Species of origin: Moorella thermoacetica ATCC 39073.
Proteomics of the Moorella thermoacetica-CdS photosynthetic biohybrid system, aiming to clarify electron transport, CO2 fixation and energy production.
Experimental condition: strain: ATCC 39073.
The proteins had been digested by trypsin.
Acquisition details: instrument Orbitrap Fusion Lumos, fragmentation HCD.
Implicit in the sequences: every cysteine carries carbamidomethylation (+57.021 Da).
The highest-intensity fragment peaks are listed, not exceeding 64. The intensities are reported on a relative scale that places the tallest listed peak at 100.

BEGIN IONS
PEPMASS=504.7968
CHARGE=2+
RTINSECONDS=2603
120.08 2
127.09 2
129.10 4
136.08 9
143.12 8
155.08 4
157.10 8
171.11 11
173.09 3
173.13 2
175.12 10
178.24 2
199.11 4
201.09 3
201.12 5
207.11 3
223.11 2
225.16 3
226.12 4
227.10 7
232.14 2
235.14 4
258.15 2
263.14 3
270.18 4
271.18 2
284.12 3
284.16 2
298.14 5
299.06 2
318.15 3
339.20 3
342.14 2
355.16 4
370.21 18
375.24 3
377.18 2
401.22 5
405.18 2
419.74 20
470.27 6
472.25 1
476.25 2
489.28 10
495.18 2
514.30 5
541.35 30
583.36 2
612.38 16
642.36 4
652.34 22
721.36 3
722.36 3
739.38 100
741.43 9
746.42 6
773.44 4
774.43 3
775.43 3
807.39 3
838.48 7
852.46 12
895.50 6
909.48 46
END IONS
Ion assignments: a2 at 143.12, b2 at 171.11, y1 at 175.12, y2 at 232.14, y5^2+ at 271.18, GPE internal at 284.12, PEA internal at 298.14, GPEA internal at 355.16, y8^2+ at 419.74, y5 at 541.35, y6 at 612.38, y7 at 741.43, y8 at 838.48, y9 at 895.50
First choice: LGPEAPVLGR [confident]
Modified residues: none
Cleavages seen: 7 of 9
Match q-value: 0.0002
Precursor neutral mass: 1007.579 Da
Residues whose order the peaks leave open: P6-L8
Looks chimeric with: VAVPQIPER, charge 2, m/z 504.80; its peaks: b3 at 270.18, y3 at 401.22, y4 at 514.30, y5 at 642.36